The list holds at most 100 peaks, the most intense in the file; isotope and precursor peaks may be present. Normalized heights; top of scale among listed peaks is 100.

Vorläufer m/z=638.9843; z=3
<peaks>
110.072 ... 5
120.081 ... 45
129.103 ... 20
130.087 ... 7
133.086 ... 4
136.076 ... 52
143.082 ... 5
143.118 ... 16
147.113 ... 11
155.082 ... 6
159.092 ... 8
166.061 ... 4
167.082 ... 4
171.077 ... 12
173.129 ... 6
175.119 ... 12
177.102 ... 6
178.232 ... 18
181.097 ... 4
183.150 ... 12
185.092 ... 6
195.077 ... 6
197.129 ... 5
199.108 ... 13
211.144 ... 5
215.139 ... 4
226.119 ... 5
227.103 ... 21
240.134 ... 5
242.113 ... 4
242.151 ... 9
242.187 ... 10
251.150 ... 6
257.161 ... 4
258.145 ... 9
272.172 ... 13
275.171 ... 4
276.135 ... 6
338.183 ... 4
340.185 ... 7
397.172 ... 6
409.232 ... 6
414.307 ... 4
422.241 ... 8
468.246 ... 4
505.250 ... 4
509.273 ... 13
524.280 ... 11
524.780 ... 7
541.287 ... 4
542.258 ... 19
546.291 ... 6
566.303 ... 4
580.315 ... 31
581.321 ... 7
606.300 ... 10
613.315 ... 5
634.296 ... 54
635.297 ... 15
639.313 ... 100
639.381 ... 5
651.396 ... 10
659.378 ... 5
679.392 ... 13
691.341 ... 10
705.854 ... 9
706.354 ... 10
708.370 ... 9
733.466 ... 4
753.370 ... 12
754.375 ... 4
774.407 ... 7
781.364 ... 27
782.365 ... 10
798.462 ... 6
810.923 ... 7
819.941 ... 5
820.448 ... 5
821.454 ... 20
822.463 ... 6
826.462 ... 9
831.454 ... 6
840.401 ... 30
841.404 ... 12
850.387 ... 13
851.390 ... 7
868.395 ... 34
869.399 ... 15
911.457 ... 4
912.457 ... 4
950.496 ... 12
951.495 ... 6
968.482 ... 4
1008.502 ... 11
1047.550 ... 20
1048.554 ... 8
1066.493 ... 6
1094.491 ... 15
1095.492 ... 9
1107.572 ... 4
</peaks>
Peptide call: (+57.02)-RFGSEFSPELQASFQK
Confidence: 55%
Labelled peaks: 120.081 imm. F; 129.103 y1-H2O; 130.087 y1-NH3; 147.113 y1; 257.161 y2-H2O; 258.145 y2-NH3; 275.171 y2; 340.185 internal PEL; 422.241 y3; 468.246 internal PELQ; 505.250 b4; 509.273 y4; 524.280 y9 2+; 524.780 y9 2+ isotope; 580.315 y5; 581.321 y5 isotope; 606.300 a5; 634.296 b5; 635.297 b5 isotope; 691.341 y6-NH3; 705.854 y12 2+; 706.354 y12 2+ isotope; 708.370 y6; 753.370 a6; 754.375 a6 isotope; 781.364 b6; 782.365 b6 isotope; 821.454 y7; 822.463 y7 isotope; 840.401 a7; 841.404 a7 isotope; 850.387 b7-H2O; 851.390 b7-H2O isotope; 868.395 b7; 869.399 b7 isotope; 950.496 y8; 951.495 y8 isotope; 1047.550 y9; 1048.554 y9 isotope; 1066.493 a9; 1094.491 b9; 1095.492 b9 isotope

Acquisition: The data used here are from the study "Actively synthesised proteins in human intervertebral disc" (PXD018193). Sample organism: Homo sapiens. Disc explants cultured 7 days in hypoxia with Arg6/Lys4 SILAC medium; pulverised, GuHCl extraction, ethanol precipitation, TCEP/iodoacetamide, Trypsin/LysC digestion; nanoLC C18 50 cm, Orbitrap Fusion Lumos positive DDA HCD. Recorded for this sample: material: nucleus pulposus; clinical group: adolescent idiopathic scoliosis (young, non-degenerated); treatment: ex vivo explant culture with heavy arginine and lysine in hypoxia (1% oxygen); time: 7 days; medium: arginine- and lysine-free alpha-MEM with 10% dialysed FBS, Arg6 and Lys4. Proteolysis: trypsin. How were the spectra acquired? On Orbitrap Fusion Lumos, using HCD.